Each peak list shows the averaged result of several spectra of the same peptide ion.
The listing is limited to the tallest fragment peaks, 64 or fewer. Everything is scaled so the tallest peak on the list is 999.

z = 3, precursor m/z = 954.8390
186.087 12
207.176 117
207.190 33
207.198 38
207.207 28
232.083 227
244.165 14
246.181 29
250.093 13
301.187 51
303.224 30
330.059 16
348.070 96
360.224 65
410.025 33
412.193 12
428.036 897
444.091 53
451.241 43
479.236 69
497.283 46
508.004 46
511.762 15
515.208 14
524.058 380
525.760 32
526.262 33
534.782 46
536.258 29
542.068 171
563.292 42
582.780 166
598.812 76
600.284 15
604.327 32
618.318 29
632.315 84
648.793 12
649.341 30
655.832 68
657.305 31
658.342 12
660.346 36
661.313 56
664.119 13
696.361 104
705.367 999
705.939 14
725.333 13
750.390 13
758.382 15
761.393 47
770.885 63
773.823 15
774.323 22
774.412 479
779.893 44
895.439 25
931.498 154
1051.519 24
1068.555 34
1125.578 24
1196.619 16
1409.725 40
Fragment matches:
  246.181 y2 +VK
  360.224 y3 +N
  497.283 y4 +H
  660.346 y5 +Y
  761.393 y6 +T
  931.498 y8 +GL
  1068.555 y9 +H
  534.782 y9^2+
  1125.578 y10 +G
  563.292 y10^2+
  1196.619 y11 +A
  598.812 y11^2+
  655.832 y12^2+ +N
  1409.725 y13 +V
  705.367 y13^2+
  696.361 y13-H2O^2+
Likeliest peptide: IAKAAT[+79.9663]FATSLGLKVNAGHGLTYHNVK
Probability: 40%
Other candidates: IAKAATFATS[+79.9663]LGLKVNAGHGLTYHNVK 25%; IAKAATFAT[+79.9663]SLGLKVNAGHGLTYHNVK 25%
These differ only in where the modification sits.

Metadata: The sample derives from Escherichia coli. MS/MS fragmentation: HCD.